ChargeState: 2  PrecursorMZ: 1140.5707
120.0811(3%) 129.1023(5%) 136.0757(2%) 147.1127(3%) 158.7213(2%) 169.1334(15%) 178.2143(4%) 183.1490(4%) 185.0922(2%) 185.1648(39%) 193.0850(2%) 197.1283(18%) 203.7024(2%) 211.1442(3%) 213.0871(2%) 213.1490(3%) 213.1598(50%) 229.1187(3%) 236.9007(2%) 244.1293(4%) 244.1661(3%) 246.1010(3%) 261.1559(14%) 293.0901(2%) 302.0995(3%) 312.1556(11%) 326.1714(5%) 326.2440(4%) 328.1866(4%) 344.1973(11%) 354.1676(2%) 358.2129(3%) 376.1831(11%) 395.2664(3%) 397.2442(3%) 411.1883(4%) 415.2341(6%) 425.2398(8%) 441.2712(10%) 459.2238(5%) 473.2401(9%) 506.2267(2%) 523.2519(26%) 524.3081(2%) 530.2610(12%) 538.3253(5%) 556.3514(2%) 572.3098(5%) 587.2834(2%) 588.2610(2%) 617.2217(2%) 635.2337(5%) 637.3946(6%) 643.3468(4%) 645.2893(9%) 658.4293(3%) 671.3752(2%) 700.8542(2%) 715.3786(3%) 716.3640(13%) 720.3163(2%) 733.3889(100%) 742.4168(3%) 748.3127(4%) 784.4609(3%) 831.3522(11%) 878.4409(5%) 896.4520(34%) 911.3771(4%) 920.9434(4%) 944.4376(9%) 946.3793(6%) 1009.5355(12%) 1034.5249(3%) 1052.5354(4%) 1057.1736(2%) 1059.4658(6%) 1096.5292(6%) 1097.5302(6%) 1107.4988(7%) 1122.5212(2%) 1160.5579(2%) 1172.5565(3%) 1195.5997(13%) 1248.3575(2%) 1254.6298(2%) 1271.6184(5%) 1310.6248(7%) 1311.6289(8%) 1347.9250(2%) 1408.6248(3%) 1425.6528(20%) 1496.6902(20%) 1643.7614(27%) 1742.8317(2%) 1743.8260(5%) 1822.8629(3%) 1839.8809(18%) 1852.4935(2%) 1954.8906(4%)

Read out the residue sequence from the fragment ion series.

Precursor (2+) at m/z 1140.5707: neutral mass 2279.127 Da.

y series (read from the C-terminus; start 19.018, water plus a proton):
y1 147.1127: +128.0949 = K
y2 261.1559: +114.0432 = N
y3 376.1831: +115.0272 = D
y4 523.2519: +147.0688 = F
y6 733.3889: +210.1370 = a gap, perhaps L/I + P
y7 896.4520: +163.0631 = Y
y8 1009.5355: +113.0835 = L/I
y(n) 1195.5997: +186.0642 = a gap, perhaps W, or A + D, or E + G
y(n) 1310.6248: +115.0251 = possibly D
y(n) 1425.6528: +115.0280 = D
y(n) 1496.6902: +71.0374 = A
y(n) 1643.7614: +147.0712 = F
y(n) 1742.8317: +99.0703 = V
y(n) 1839.8809: +97.0492 = P
Taking the last y ion from MH+ leaves 440.25 = a gap of unknown composition

b ladder from the N-terminus, baseline proton = 1.007:
b2 213.1598: +212.1525 = a gap, perhaps L/I + V
b3 326.2440: +113.0842 = L/I
b4 441.2712: +115.0272 = D
b5 538.3253: +97.0541 = P
b6 637.3946: +99.0693 = V
b7 784.4609: +147.0663 = F
b(n) 1271.6184: +487.1575 = a gap of unknown composition

What the steps support is [212.1525]LDPVFAD[115.0251][186.0642]LY[210.1370]FDNK; they leave the rest open. Read L as L or I.

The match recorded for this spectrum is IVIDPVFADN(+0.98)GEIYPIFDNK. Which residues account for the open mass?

212.1525 Da is IV, whose residues add up to 212.152.
115.0251 Da is N(+0.98), whose residues add up to 115.027.
186.0642 Da is GE, whose residues add up to 186.064.
210.1370 Da is PI, whose residues add up to 210.137.
Peptide mass: 2279.136 Da (calculated).

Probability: 99%
Interpreted peaks:
120.0811  F immonium
129.1023  y1-18
136.0757  Y immonium
147.1127  y1
169.1334  PV-28 internal
183.1490  PI-28 internal
185.0922  DP-28 internal
185.1648  a2
197.1283  PV internal
211.1442  PI internal
213.0871  DP internal
213.1598  b2
229.1187  ID internal
244.1293  y2-17
261.1559  y2
302.0995  ADN(+0.98) internal
312.1556  DPV internal
326.1714  IDP internal
326.2440  b3
328.1866  VID internal
344.1973  PVF internal
358.2129  PIF internal
376.1831  y3
415.2341  PVFA internal
425.2398  VIDP internal
441.2712  b4
459.2238  DPVF internal
473.2401  PIFD internal
506.2267  y4-17
523.2519  y4
530.2610  PVFAD internal
538.3253  b5
587.2834  PIFDN internal
637.3946  b6
645.2893  PVFADN(+0.98) internal
715.3786  y6-18
716.3640  y6-17
733.3889  y6
784.4609  b7
878.4409  y7-18
896.4520  y7
1009.5355  y8
1195.5997  y10
1271.6184  b12
1310.6248  y11
1311.6289  y11 isotope
1408.6248  y12-17
1425.6528  y12
1496.6902  y13
1643.7614  y14
1742.8317  y15
1743.8260  y15 isotope
1822.8629  y16-17
1839.8809  y16